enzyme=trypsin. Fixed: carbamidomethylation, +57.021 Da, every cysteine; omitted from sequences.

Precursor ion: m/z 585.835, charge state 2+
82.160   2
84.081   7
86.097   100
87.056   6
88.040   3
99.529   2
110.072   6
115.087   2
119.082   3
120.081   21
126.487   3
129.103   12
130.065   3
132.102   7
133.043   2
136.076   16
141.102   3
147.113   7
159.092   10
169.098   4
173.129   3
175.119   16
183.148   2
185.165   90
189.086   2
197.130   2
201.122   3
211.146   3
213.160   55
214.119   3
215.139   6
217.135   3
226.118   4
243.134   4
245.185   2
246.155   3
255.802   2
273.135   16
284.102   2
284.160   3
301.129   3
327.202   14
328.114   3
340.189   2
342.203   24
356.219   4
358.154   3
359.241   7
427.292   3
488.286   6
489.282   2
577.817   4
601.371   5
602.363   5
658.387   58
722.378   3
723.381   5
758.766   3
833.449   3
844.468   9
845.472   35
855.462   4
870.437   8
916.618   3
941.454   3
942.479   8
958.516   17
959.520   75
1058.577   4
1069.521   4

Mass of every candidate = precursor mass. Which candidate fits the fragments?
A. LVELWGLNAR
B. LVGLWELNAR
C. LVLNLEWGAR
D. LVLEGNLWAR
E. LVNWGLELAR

Answer: E

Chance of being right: 0.99
Matched peaks:
* 86.097 = immonium L/I
* 185.165 = a2
* 658.387 = y6
* 213.160 = b2
* 958.516 = y8
* 273.135 = internal NW-CO
* 175.119 = y1
* 327.202 = b3
* 159.092 = immonium W
* 844.468 = y7
* 359.241 = y3
* 87.056 = immonium N
* 215.139 = internal LE-CO
* 488.286 = y4
* 601.371 = y5
* 356.219 = internal LEL
* 243.134 = internal LE
* 358.154 = internal NWG
* 246.155 = y2
* 214.119 = internal VN
* 301.129 = internal NW